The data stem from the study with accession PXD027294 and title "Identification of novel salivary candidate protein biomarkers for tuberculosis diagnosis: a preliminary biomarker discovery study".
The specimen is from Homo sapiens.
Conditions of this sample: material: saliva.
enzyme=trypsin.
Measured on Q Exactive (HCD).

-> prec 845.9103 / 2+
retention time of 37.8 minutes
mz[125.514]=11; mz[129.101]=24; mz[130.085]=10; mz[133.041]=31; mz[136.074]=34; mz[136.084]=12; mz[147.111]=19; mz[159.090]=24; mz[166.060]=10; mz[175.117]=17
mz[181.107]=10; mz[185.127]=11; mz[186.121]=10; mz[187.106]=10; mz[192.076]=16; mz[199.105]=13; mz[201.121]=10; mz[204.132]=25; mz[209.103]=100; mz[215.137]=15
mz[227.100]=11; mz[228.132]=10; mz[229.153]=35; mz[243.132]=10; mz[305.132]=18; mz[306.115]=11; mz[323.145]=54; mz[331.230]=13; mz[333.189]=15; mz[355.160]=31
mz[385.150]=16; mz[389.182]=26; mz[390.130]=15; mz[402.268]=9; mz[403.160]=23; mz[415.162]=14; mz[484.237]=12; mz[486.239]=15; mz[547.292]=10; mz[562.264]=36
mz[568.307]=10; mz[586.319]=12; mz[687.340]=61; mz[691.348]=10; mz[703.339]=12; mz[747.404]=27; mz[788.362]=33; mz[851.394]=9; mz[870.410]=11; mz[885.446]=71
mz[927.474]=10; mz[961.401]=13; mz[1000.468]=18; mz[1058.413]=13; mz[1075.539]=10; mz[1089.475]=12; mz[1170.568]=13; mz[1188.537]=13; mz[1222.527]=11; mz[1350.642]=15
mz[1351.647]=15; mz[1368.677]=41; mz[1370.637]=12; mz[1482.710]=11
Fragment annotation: 129.101 y1-H2O, 130.085 y1-NH3, 147.111 y1, 159.090 immonium W, 181.107 a2, 199.105 internal-PT, 209.103 b2, 227.100 internal-PE, 305.132 b3-H2O, 306.115 b3-NH3, 323.145 b3, 333.189 y2, 355.160 internal-PEQ, 484.237 internal-PTGID, 687.340 y5, 691.348 b7, 788.362 b8-H2O, 885.446 y7, 1000.468 y8, 1170.568 y10, 1350.642 y12-H2O, 1351.647 y12-NH3, 1368.677 y12, 1482.710 y13
Peptide: AHNPTGIDPTPEQWK (prob. 99%)
Modifications: none | Chemical formula: C75H111N21O24 | Calculated monoisotopic mass: 1689.8111 Da | Precursor mass error: -3.0 ppm | Intensity explained: 51% | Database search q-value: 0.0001 | Source protein: Aspartate aminotransferase, cytoplasmic (GOT1, P17174) | Position in protein: 193-207 | Protein's organism: Homo sapiens